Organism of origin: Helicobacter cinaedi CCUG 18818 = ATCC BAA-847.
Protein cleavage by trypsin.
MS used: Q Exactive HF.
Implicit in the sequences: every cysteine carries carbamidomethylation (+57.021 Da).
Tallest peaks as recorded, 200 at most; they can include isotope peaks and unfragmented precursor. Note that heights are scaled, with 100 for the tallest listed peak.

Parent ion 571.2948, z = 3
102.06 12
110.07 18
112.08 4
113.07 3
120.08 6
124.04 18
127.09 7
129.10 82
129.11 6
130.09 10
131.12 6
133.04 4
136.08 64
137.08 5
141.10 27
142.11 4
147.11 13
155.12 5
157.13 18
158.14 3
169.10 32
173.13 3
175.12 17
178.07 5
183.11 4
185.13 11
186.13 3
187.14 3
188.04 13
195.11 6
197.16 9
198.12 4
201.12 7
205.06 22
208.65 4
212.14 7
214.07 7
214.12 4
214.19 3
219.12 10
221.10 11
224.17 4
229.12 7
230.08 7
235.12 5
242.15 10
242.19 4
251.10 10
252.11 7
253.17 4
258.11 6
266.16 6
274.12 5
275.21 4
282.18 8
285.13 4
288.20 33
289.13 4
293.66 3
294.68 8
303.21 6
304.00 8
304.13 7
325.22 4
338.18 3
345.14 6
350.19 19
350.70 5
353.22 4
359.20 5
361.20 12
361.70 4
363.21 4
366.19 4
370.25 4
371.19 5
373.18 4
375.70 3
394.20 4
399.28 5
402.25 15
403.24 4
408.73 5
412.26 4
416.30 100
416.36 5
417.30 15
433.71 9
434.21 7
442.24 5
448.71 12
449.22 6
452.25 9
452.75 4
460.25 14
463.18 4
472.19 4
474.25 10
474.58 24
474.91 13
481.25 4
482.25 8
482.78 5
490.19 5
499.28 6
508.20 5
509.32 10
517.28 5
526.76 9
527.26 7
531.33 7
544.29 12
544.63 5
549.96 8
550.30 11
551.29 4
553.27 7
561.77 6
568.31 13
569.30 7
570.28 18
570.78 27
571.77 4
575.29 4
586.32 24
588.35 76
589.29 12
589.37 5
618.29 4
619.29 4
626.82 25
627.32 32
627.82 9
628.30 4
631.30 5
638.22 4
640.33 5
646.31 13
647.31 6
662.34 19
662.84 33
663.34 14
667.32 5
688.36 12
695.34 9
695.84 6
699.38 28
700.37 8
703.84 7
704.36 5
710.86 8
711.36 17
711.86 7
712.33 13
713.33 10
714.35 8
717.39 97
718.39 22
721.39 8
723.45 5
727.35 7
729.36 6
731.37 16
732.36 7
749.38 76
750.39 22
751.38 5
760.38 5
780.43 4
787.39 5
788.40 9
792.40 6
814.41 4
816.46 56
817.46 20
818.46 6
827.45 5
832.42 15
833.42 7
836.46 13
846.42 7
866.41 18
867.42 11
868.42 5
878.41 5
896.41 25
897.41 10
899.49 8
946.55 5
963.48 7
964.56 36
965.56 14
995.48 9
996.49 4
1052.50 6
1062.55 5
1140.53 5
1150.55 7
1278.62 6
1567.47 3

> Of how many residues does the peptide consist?
The peptide has 14 residues.

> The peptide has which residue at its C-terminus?
Lysine (K).

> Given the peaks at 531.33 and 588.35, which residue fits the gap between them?
Gap of 57.02 observed, consistent with residue mass 57.02 for glycine (G).

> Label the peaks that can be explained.
102.06 is imm. E, 129.10 is y1-H2O, 129.11 is imm. R, 130.09 is y1-NH3, 136.08 is imm. Y, 137.08 is imm. Y iso1, 147.11 is y1, 201.12 is VE-CO internal, 208.65 is y3++, 214.19 is a2, 224.17 is b2-H2O, 229.12 is VE internal, 242.15 is IQ internal, 242.19 is b2, 251.10 is SY internal, 258.11 is QE internal, 266.16 is y4++, 293.66 is b5++, 294.68 is y5++, 303.21 is y2, 345.14 is QES internal, 350.19 is y6-H2O++, 350.70 is y6-H2O++ iso1, 353.22 is b3-NH3, 359.20 is y6++, 366.19 is b6-H2O++, 370.25 is b3, 371.19 is IQE internal, 399.28 is y3-NH3, 408.73 is y7++, 416.30 is y3, 417.30 is y3 iso1, 442.24 is GDLR internal, 448.71 is b7++, 449.22 is b7++ iso1, 482.25 is y8++, 499.28 is b4, 508.20 is QESY internal, 531.33 is y4, 549.96 is p-CH4SO+++, 550.30 is p-CH4SO+++ iso1, 568.31 is b5-H2O, 569.30 is b5-NH3, 586.32 is b5, 588.35 is y5, 699.38 is y6-H2O, 700.37 is y6-NH3, 717.39 is y6, 718.39 is y6 iso1, 721.39 is a6, 731.37 is b6-H2O, 749.38 is b6, 750.39 is b6 iso1, 816.46 is y7, 817.46 is y7 iso1, 818.46 is y7 iso2, 832.42 is b7-CH4SO, 833.42 is b7-CH4SO iso1, 868.42 is a7, 878.41 is b7-H2O, 896.41 is b7, 897.41 is b7 iso1, 899.49 is y8-CH4SO, 963.48 is y8, 995.48 is b8, 996.49 is b8 iso1

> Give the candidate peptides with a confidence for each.
KIQESYM(ox)VEGDLRK
Confidence: 99%

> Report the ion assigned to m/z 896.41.
m/z 896.41 is due to b7, that is, the first 7 residues (KIQESYM), charge 1+.

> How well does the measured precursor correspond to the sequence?
Referenced to the computed m/z of 571.2943, the error is +0.9 ppm.